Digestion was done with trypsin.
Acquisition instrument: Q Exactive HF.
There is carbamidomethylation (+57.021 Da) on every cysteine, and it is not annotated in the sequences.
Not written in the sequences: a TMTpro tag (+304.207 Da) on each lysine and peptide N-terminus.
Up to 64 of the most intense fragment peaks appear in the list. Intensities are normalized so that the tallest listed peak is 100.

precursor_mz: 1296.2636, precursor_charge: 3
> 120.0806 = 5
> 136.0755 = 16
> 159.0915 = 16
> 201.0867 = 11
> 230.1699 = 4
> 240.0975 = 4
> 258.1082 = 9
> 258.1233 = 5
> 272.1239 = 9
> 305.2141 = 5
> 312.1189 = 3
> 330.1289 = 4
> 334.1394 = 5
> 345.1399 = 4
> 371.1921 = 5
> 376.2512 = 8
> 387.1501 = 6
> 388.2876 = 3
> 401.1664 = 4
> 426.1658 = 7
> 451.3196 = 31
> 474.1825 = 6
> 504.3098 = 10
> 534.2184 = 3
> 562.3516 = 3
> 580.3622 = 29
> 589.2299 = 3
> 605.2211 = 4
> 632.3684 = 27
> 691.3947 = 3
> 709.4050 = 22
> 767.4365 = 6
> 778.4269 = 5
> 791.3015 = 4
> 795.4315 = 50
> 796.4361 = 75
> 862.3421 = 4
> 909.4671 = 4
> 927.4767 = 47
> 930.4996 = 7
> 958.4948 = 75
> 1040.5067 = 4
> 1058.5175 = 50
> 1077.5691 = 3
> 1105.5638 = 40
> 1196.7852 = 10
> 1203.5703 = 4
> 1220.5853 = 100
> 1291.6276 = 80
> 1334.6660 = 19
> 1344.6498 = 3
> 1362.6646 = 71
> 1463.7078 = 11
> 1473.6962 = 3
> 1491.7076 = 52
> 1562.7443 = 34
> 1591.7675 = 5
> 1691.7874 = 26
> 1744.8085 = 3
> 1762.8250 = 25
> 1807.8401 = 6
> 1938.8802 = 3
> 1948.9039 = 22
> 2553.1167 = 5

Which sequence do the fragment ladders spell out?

In neutral form, the 3+ precursor at m/z 1296.2636 has a mass of 3885.769 Da.

From the C-terminus, the y series, with water plus one proton (19.018) as its origin:
y1 451.3196: +432.3018 = K(+304.21)
y2 580.3622: +129.0426 = E
y3 709.4050: +129.0428 = E
y4 796.4361: +87.0311 = S
y5 927.4767: +131.0406 = M
y6 1058.5175: +131.0408 = M
y8 1334.6660: +276.1485 = possibly L/I + Y (order not shown)
y9 1463.7078: +129.0418 = E
y10 1591.7675: +128.0597 = Q
y12 1807.8401: +216.0726 = possibly D + T, or E + S (order not shown)
y13 1938.8802: +131.0401 = M
Mass difference, last y ion to MH+: 1947.90 = a gap (residues unknown)

b ions in order from the N-terminus, measured from a proton (1.007):
b1 376.2512: +375.2439 = A with the terminal +304.21
b2 504.3098: +128.0586 = Q
b3 632.3684: +128.0586 = Q
b4 795.4315: +163.0631 = Y
b5 958.4948: +163.0633 = Y
b6 1105.5638: +147.0690 = F
b7 1220.5853: +115.0215 = D
b8 1291.6276: +71.0423 = A
b9 1362.6646: +71.0370 = A
b10 1491.7076: +129.0430 = E
b11 1562.7443: +71.0367 = A
b12 1691.7874: +129.0431 = E
b13 1762.8250: +71.0376 = A
b14 1948.9039: +186.0789 = W
b(n) 2553.1167: +604.2128 = a gap (residues unknown)

Result: AQQYYFDAAEAEAWM<gap 216.0726>QE<gap 276.1485>MMSEEK, incomplete where a mass is shown.

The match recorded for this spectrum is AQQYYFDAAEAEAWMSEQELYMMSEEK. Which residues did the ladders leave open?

216.0726: SE, 216.075 by calculation
276.1485: LY, 276.147 by calculation
Peptide mass: 3885.771 Da (calculated).

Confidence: very strong, 99%
Interpreted peaks: y(1) at 451.3196, y(2) at 580.3622, y(3) at 709.4050, y(4) at 796.4361, y(5) at 927.4767, y(6) at 1058.5175, y(8) at 1334.6660, y(9) at 1463.7078, y(10) at 1591.7675, y(12) at 1807.8401, y(13) at 1938.8802, b(1) at 376.2512, b(2) at 504.3098, b(3) at 632.3684, b(4) at 795.4315, b(5) at 958.4948, b(6) at 1105.5638, b(7) at 1220.5853, b(8) at 1291.6276, b(9) at 1362.6646, b(10) at 1491.7076, b(11) at 1562.7443, b(12) at 1691.7874, b(13) at 1762.8250, b(14) at 1948.9039, b(19) at 2553.1167, y(2)-H2O at 562.3516, y(3)-H2O at 691.3947, y(4)-H2O at 778.4269, y(5)-H2O at 909.4671, y(6)-H2O at 1040.5067, b(7)-NH3 at 1203.5703, b(9)-H2O at 1344.6498, b(10)-H2O at 1473.6962, b(13)-H2O at 1744.8085, a(4) at 767.4365, a(5) at 930.4996, a(6) at 1077.5691, int AE at 201.0867, int EQ-H2O at 240.0975, int EQ at 258.1082, int AW at 258.1233, int AAE at 272.1239, int EAE-H2O at 312.1189, int EAE at 330.1289, int FDA at 334.1394, int SEQ at 345.1399, int QEL at 371.1921, int EQE at 387.1501, int AEAE at 401.1664, int YFD at 426.1658, int SEQE at 474.1825, int YYFD at 589.2299, F immonium at 120.0806, Y immonium at 136.0755, W immonium at 159.0915, tag ion at 305.2141